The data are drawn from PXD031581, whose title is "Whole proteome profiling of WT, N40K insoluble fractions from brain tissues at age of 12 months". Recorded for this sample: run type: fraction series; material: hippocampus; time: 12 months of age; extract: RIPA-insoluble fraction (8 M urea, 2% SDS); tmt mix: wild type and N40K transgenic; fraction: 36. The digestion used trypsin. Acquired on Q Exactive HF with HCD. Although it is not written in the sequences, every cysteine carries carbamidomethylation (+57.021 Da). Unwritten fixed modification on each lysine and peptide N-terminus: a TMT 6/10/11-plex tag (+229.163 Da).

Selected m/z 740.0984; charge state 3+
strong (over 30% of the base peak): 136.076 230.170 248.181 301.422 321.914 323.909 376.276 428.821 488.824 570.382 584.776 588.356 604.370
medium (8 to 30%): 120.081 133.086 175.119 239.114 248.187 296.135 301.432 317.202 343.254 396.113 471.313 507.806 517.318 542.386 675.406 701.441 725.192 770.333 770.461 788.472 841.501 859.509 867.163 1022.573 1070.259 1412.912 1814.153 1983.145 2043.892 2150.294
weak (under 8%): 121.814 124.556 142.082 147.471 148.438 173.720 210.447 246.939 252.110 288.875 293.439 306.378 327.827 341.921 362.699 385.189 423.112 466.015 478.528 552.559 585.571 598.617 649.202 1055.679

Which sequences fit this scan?
SLSALSAYHTGLIAPMK
Confidence in the match: 0.99
Alternative assignments: nothing close

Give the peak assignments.
136.076 Y immonium, 230.170 whole tag, 296.135 HTG internal, 317.202 b1, 376.276 y1, 517.318 b3, 588.356 b4, 604.370 y3, 675.406 y4, 701.441 b5, 770.461 b6-H2O, 788.472 b6, 841.501 b7-H2O, 859.509 b7, 1022.573 b8